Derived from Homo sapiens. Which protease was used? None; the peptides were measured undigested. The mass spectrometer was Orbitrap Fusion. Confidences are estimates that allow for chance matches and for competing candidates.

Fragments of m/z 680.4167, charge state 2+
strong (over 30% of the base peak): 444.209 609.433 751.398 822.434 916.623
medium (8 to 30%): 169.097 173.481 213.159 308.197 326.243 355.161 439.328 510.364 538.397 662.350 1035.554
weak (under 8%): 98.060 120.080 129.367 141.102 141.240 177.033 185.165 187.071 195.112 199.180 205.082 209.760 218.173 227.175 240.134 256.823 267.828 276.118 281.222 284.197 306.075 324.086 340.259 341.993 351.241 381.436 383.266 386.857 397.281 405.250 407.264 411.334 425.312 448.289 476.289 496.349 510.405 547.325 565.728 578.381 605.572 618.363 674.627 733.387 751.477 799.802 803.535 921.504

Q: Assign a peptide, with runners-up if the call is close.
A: VLLLVAPPLPAADA
Confidence: high, 99%

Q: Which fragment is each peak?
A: {"141.102": "internal AP-CO", "169.097": "internal AP", "185.165": "a2+", "187.071": "y2-H2O+", "195.112": "internal PP", "199.180": "internal LL-CO", "205.082": "y2+", "213.159": "b2+", "227.175": "internal LL", "240.134": "internal PAA", "276.118": "y3+", "284.197": "internal LVA", "308.197": "internal PPL", "326.243": "b3+", "340.259": "internal LLL", "355.161": "internal PAAD", "397.281": "internal LLVA", "405.250": "internal PPLP", "411.334": "a4+", "439.328": "b4+", "444.209": "y5+", "476.289": "internal PPLPA", "538.397": "b5+", "547.325": "internal PPLPAA", "609.433": "b6+", "733.387": "y8-H2O+", "751.398": "y8+", "803.535": "b8+", "822.434": "y9+", "916.623": "b9+", "921.504": "y10+"}

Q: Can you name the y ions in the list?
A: y2, y3, y5, y8, y9 and y10.

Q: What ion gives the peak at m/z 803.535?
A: The signal at m/z 803.535 is annotated b8+: the first 8 residues (VLLLVAPP), charge 1+.